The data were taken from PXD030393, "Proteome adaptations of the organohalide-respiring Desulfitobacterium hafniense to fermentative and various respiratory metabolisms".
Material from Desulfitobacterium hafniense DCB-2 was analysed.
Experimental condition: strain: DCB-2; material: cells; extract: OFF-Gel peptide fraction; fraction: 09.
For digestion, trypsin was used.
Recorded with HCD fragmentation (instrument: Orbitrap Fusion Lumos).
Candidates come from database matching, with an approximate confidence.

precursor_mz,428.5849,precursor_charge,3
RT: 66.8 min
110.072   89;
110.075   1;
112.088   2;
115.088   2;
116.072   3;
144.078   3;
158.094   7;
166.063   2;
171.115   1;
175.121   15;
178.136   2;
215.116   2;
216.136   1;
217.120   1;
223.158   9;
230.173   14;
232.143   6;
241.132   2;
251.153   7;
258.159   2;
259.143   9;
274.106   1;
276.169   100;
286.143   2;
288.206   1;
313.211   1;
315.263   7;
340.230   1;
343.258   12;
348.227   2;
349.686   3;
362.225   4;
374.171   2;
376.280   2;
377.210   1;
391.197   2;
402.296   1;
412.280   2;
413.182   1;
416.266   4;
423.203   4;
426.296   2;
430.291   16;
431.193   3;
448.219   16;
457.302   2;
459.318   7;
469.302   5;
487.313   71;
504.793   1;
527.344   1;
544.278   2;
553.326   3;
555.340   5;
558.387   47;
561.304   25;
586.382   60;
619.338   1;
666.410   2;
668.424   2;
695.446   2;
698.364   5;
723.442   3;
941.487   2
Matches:
* [TMT6plex]-ISGVHLGDTR, probability 0.99
Modifications: a TMT 6/10/11-plex tag on the N-terminus
Mass error: +10.3 ppm
Share of listed intensity explained: 91%
Bond coverage: 9 of 9
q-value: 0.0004
Organism: Desulfitobacterium hafniense
Observed mass: 1282.733 Da
Peak identities: 110.072 = imm(H); 112.088 = imm(R-NH3); 158.094 = y1-NH3; 171.115 = int LG; 175.121 = y1; 223.158 = int HL-CO; 230.173 = whole tag; 251.153 = int HL; 258.159 = y2-H2O; 259.143 = y2-NH3; 274.106 = int GDT; 276.169 = y2; 286.143 = int LGD; 315.263 = a1; 343.258 = b1; 349.686 = y6++; 362.225 = b5++; 374.171 = y3-NH3; 391.197 = y3; 402.296 = a2; 412.280 = b2-H2O; 423.203 = int HLGD; 430.291 = b2; 431.193 = y4-NH3; 448.219 = y4; 459.318 = a3; 469.302 = b3-H2O; 487.313 = b3; 504.793 = b8++; 544.278 = y5-NH3; 558.387 = a4; 561.304 = y5; 586.382 = b4; 695.446 = a5; 698.364 = y6; 723.442 = b5; 941.487 = y9